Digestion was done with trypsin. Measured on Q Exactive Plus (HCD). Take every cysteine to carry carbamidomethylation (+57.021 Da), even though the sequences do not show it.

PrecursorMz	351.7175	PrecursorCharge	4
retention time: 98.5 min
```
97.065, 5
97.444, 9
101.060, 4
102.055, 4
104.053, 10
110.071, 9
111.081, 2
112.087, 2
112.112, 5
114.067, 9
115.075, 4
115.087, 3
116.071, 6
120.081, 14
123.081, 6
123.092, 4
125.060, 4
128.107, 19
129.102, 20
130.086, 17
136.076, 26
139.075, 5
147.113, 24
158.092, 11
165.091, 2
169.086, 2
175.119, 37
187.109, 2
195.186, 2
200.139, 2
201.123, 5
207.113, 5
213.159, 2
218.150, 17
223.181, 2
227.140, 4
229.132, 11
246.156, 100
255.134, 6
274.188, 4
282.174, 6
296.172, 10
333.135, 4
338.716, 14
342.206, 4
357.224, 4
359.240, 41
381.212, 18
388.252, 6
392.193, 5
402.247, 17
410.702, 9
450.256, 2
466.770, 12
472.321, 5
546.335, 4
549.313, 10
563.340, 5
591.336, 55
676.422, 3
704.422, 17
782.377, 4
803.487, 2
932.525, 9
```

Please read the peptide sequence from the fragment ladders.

Precursor m/z = 351.7175, charge = 4+, neutral mass = 1402.841 Da.

y ladder (C-terminus first), start = water + proton (19.018):
y1 175.119: +156.101 = R
y2 246.156: +71.037 = A
y3 359.240: +113.084 = L/I
y4 472.321: +113.081 = L/I
Delta mass, final y ion to intact peptide (MH+): 931.53 = a stretch of undetermined residues

Starting from a proton (1.007), the b series reads from the N-terminus:
b2 201.123: +200.116 = a gap consistent with L/I + S, or T + V
b3 357.224: +156.101 = R
b5 591.336: +234.112 = a gap consistent with A + Y, or F + S, or H + P
b6 704.422: +113.086 = L/I
b7 803.487: +99.065 = V
b8 932.525: +129.038 = E

Putting the steps together: <200.116>R<234.112>LVELLAR. This is not a full sequence. L stands for leucine or isoleucine, which have the same mass.

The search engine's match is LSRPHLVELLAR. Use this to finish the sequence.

The gap of 200.116 is LS, calculated 200.116.
The gap of 234.112 is PH, calculated 234.112.
The whole peptide comes to 1402.841 Da, against 1402.841 measured.

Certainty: very high
What each peak is:
y(2): 246.156
b(5): 591.336
y(3): 359.240
y(1): 175.119
b(7)^2: 402.247
b(6): 704.422
b(8)^2: 466.770
y(1)-NH3: 158.092
y(2)-NH3: 229.132
b(5)^2: 296.172
imm(H): 110.071
b(8): 932.525
b(2): 201.123
a(5): 563.340
y(4): 472.321
b(3): 357.224
imm(E): 102.055
y(6)-NH3^2: 342.206
a(6): 676.422
internal LV: 213.159
b(7): 803.487
imm(R-NH3): 112.087